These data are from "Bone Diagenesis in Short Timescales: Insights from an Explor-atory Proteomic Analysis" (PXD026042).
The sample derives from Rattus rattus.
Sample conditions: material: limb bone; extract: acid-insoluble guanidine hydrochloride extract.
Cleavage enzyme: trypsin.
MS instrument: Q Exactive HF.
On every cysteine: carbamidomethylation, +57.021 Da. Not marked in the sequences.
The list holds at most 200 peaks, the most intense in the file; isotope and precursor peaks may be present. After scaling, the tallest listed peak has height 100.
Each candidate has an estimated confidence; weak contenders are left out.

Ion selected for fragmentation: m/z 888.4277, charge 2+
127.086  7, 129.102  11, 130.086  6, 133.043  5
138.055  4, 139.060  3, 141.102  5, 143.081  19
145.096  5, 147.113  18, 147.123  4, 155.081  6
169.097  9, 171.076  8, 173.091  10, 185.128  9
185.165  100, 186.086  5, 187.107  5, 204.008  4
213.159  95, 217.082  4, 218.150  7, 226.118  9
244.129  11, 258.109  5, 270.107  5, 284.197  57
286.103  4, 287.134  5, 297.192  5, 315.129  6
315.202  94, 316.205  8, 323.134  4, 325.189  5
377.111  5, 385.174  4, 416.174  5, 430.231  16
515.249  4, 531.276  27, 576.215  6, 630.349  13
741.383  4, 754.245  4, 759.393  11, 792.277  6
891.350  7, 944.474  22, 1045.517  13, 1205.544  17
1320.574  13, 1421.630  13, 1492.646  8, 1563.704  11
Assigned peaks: y1 at 147.113, y2 at 218.150, y3 at 315.202, y4 at 430.231, y5 at 531.276, y6 at 630.349, y7 at 759.393, y9 at 944.474, y10 at 1045.517, y11 at 1205.544, y12 at 1320.574, y13 at 1421.630, y14 at 1492.646, y15 at 1563.704, b2 at 213.159, b3 at 284.197, y1-H2O at 129.102, y1-NH3 at 130.086, y3-H2O at 297.192, y7-H2O at 741.383, a2 at 185.165, internal-PA-CO at 141.102, internal-AA at 143.081, internal-AT-CO at 145.096, internal-AT-H2O at 155.081, internal-PA at 169.097, internal-AT at 173.091, internal-IA at 185.128, internal-GQ at 186.086, internal-TD at 217.082, internal-AAT-H2O at 226.118, internal-AAT at 244.129, internal-QE at 258.109, internal-TGQ at 287.134, internal-GQE at 315.129, internal-TDC at 377.111, internal-TDPA at 385.174, immonium C(cam) at 133.043, y3 13C at 316.205
Match: VIAATDCTGQEVTDPAK - near certain, 99%
PTMs: only the fixed ones; Precursor mass error: +0.1 ppm; Intensity explained: 89%; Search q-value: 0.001; Source protein: Alpha-2-HS-glycoprotein (Ahsg, P24090); Protein positions: 202-218; Peptide ends: one end was not made by the enzyme; Residues the ladder does not order: V1-I2, G9-Q10